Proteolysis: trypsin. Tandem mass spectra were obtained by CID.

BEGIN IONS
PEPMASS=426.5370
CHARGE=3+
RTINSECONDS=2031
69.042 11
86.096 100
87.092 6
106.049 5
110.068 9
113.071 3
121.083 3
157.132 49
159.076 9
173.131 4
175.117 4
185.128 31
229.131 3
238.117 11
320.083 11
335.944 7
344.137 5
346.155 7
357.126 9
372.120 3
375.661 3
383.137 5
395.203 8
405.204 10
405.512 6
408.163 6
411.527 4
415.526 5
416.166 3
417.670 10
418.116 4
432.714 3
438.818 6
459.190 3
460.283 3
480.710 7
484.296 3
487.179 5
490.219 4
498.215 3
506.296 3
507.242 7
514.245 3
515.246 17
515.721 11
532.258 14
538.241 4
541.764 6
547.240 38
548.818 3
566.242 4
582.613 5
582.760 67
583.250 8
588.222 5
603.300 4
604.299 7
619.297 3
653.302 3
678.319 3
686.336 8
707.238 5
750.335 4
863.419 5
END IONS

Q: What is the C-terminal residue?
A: That is arginine (R).

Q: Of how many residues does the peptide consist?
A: 11 residues.

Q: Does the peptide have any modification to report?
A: Yes. Modification entry: oxidation on M6.

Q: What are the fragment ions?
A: 175.117 is y1, 395.203 is y3, 532.258 is y4, 603.300 is y5, 750.335 is y6, 863.419 is y7, 547.240 is y9^2+, 582.760 is y10^2+, 185.128 is b2, 686.336 is y6-CH4SO, 157.132 is a2, 405.204 is precursor-CH4SO^3+, 86.096 is Imm-L/I

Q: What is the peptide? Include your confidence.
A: {"LADDLM[Oxidation]AHYGR": 0.99}

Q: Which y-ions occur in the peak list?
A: y1, y3, y4, y5, y6, y7, y9 and y10.

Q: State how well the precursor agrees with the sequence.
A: With a calculated m/z of 426.5363, the error comes to +1.7 ppm.

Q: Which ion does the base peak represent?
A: That peak, m/z 86.096, is Imm-L/I: the immonium ion of leucine or isoleucine.